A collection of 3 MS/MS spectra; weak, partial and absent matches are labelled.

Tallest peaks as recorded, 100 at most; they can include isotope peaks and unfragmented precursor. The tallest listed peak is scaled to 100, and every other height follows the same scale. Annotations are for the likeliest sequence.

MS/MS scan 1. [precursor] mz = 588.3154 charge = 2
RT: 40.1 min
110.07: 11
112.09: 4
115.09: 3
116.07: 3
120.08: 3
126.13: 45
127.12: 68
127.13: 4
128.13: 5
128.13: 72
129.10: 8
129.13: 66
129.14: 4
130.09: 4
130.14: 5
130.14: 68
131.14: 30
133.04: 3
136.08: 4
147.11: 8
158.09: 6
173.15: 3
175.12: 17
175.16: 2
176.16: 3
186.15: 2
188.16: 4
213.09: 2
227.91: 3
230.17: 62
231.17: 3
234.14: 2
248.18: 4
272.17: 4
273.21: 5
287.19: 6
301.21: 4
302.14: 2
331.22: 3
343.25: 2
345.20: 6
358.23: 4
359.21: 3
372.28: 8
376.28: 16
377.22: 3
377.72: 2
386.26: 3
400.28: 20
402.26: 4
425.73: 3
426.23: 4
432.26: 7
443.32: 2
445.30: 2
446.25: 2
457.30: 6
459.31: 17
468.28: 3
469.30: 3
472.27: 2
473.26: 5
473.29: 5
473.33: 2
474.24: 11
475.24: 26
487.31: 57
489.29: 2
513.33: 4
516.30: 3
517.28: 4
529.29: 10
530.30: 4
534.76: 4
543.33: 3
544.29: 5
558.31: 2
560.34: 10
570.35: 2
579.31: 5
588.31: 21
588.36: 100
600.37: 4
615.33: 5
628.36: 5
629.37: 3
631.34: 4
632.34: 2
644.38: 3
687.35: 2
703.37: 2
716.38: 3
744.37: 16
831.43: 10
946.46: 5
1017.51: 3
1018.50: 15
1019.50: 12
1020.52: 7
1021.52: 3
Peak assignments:
m/z 175.12: y1 +R
m/z 432.26: y4 +IGS
m/z 703.37: y7 +AAE
m/z 831.43: y8 +Q
m/z 345.20: b1 +(tmt)-D
m/z 473.26: b2 +Q
m/z 544.29: b3 +A
m/z 615.33: b4 +A
m/z 744.37: b5 +E
m/z 158.09: y1-NH3
m/z 302.14: y3-NH3
m/z 516.30: a3
m/z 716.38: a5
m/z 579.31: precursor-H2O(2+)
m/z 588.31: precursor(2+)
m/z 112.09: Imm-R-NH3
m/z 230.17: tag ion
m/z 126.13: tag reporter
m/z 127.12: tag reporter
m/z 127.13: tag reporter
m/z 128.13: tag reporter
m/z 128.13: tag reporter
m/z 129.13: tag reporter
m/z 129.14: tag reporter
m/z 130.14: tag reporter
m/z 130.14: tag reporter
m/z 131.14: tag reporter
m/z 231.17: tag ion+i
Leading candidate: (tmt)-DQAAEIGSR (confident)
Calculated monoisotopic mass: 1174.6145 Da; Matched intensity: 51%; Backbone bonds with an ion: 6 of 8; Order not shown by the fragments: I6-S8

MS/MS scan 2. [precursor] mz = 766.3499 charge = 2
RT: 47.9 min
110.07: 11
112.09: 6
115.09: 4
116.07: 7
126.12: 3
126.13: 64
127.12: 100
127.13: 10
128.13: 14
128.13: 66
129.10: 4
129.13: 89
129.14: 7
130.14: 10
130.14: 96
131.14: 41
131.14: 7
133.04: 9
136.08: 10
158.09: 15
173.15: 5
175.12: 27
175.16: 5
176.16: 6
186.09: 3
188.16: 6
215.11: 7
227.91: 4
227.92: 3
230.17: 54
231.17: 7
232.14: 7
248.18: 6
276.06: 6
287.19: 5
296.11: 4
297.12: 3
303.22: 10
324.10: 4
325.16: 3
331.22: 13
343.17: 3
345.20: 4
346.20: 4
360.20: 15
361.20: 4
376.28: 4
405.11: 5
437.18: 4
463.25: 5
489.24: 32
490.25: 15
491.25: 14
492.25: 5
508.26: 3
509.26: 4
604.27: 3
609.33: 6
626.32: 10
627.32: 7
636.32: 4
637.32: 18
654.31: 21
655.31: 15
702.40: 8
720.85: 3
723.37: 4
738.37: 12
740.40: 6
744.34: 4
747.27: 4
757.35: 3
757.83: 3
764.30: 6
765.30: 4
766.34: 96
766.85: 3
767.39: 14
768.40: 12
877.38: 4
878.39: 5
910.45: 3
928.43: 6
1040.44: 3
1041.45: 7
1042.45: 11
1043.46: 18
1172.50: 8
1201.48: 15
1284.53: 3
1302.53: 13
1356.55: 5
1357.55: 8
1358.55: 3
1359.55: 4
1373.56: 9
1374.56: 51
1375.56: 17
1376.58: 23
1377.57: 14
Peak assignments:
m/z 175.12: y1 +R
m/z 232.14: y2 +G
m/z 360.20: y3 +Q
m/z 489.24: y4 +E
m/z 604.27: y5 +D
m/z 764.30: y6 +C(cam)
m/z 877.38: y7 +I
m/z 1040.44: y8 +Y
m/z 331.22: b1 +(tmt)-T
m/z 654.31: b3 +C(cam)Y
m/z 1042.45: b6 +IC(cam)D
m/z 158.09: y1-NH3
m/z 215.11: y2-NH3
m/z 343.17: y3-NH3
m/z 747.27: y6-NH3
m/z 303.22: a1
m/z 463.25: a2
m/z 626.32: a3
m/z 405.11: int. C(cam)DE
m/z 437.18: int. C(cam)YI
m/z 112.09: Imm-R-NH3
m/z 133.04: Imm-C(cam)
m/z 136.08: Imm-Y
m/z 230.17: tag ion
m/z 126.12: tag reporter
m/z 126.13: tag reporter
m/z 127.12: tag reporter
m/z 127.13: tag reporter
m/z 128.13: tag reporter
m/z 128.13: tag reporter
m/z 129.13: tag reporter
m/z 129.14: tag reporter
m/z 130.14: tag reporter
m/z 130.14: tag reporter
m/z 131.14: tag reporter
m/z 131.14: tag reporter
m/z 231.17: tag ion+i
m/z 361.20: y3+i
m/z 490.25: y4+i
m/z 627.32: a3+i
m/z 655.31: b3+i
m/z 765.30: y6+i
m/z 878.39: y7+i
m/z 1041.45: y8+i
m/z 1043.46: b6+i
Leading candidate: (tmt)-TC(cam)YIC(cam)DEQGR via the M+1 peak (confident)
Calculated monoisotopic mass: 1529.6806 Da; Matched intensity: 63%; Backbone bonds with an ion: 9 of 9; Order not shown by the fragments: none

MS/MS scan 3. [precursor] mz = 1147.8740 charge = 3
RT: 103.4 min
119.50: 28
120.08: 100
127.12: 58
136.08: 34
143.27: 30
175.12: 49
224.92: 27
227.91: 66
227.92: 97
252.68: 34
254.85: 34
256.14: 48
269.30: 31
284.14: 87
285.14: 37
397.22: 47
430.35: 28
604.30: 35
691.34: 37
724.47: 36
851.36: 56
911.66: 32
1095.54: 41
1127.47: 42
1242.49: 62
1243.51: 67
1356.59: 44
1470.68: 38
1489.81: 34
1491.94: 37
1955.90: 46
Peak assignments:
m/z 175.12: y1 +R
m/z 604.30: b4
m/z 691.34: b5 +S
m/z 851.36: b6 +C(cam)
m/z 1127.47: b8 +FE
m/z 1242.49: b9 +D
m/z 397.22: int. LPW
m/z 120.08: Imm-F
m/z 136.08: Imm-Y
m/z 127.12: tag reporter
Leading candidate: (tmt)-GMGESC(cam)FEDLLPWLM(ox)ETLTYEQSSVDR via the M+3 peak (possible) or (tmt)-GMGESC(cam)FEDLLPW(ox)LMETLTYEQSSVDR via the M+3 peak (unlikely)
Localization is not certain.

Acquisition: Species sampled: Homo sapiens. Protease used: trypsin. Ions fragmented via HCD.